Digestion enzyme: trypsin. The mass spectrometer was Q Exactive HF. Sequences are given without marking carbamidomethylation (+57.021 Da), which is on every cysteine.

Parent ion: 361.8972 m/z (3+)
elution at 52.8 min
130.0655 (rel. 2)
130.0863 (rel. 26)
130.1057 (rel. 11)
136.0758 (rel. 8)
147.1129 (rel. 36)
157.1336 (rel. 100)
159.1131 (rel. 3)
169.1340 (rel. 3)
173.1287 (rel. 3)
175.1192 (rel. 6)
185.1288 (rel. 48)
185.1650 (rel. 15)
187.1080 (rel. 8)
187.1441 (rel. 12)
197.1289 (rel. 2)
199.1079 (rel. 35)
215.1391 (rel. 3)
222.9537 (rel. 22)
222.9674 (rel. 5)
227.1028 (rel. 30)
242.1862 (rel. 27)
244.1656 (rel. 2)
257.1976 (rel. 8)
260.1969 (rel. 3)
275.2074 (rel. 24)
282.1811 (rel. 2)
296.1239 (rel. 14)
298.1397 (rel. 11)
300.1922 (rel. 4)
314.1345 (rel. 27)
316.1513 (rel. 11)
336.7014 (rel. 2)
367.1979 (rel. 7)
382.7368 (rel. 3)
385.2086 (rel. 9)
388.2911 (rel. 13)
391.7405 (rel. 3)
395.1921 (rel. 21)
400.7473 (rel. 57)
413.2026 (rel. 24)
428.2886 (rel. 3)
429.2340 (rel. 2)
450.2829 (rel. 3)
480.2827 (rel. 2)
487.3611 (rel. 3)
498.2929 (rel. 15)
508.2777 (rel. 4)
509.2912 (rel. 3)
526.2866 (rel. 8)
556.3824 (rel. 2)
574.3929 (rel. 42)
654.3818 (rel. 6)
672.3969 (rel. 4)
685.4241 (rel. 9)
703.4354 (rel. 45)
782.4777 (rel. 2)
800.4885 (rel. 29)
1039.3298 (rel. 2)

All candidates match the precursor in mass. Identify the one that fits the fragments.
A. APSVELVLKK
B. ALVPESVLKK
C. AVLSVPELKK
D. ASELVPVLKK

The peptide is ALVPESVLKK (B). Tally of matched b and y ions: 4 for A, 10 for B, 5 for C and 4 for D.

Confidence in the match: confident, 99%
Peak labels: 130.0863 [y(1)-NH3], 147.1129 [y(1)], 157.1336 [a(2)], 159.1131 [internal-SV-CO], 169.1340 [internal-VP-CO], 185.1288 [b(2)], 187.1080 [internal-SV], 197.1289 [internal-VP], 199.1079 [internal-PE-CO], 227.1028 [internal-PE], 242.1862 [internal-LK], 257.1976 [y(2)-H2O], 275.2074 [y(2)], 282.1811 [internal-SVL-H2O], 296.1239 [internal-PES-H2O], 298.1397 [internal-ESV-H2O], 300.1922 [internal-SVL], 314.1345 [internal-PES], 316.1513 [internal-ESV], 388.2911 [y(3)], 391.7405 [y(7)-H2O 2+], 400.7473 [y(7) 2+], 413.2026 [internal-VPES], 428.2886 [internal-SVLK], 429.2340 [internal-ESVL], 450.2829 [y(8) 2+], 487.3611 [y(4)], 526.2866 [internal-PESVL], 556.3824 [y(5)-H2O], 574.3929 [y(5)], 654.3818 [internal-PESVLK], 685.4241 [y(6)-H2O], 703.4354 [y(6)], 782.4777 [y(7)-H2O], 800.4885 [y(7)]